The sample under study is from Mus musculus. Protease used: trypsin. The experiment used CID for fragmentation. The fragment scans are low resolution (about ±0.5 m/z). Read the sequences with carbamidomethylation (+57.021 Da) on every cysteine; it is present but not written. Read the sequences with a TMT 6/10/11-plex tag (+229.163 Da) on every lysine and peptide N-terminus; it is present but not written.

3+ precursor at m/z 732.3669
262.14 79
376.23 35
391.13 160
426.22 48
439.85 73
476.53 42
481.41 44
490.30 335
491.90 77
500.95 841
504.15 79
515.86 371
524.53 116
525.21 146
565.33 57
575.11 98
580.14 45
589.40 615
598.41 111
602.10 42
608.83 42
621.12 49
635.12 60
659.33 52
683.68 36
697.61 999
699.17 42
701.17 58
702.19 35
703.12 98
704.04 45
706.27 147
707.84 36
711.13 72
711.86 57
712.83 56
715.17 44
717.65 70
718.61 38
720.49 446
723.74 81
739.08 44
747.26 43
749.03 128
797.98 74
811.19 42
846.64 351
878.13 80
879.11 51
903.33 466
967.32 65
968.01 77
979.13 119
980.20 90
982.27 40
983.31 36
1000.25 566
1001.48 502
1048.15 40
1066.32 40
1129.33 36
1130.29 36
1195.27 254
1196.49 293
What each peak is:
  391.13 y3
  504.15 y4
  575.11 y5
  703.12 y6
  903.33 y8
  1000.25 y9
  500.95 y9++
  1129.33 y10
  565.33 y10++
  608.83 y11++
  659.33 y12++
  723.74 y13++
  621.12 b3
  749.03 b4
  878.13 b5
  979.13 b6
  1066.32 b7
  1195.27 b8
  598.41 b8++
  846.64 b13++
  967.32 b15++
  589.40 b8-H2O++
  704.04 y6 isotope
  879.11 b5 isotope
  980.20 b6 isotope
Likeliest peptide: PMYQETSEPSLQALESR
Estimated probability: 0.99
Intensity explained: 48%
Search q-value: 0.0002
Protein: Aminoacyl tRNA synthase complex-interacting multifunctional protein 2 (Aimp2, Q8R3V2)
Taxon: Mus musculus
Precursor neutral mass: 2194.079 Da
Residues the ladder does not order: P1-Y3, S10-L11, S16-R17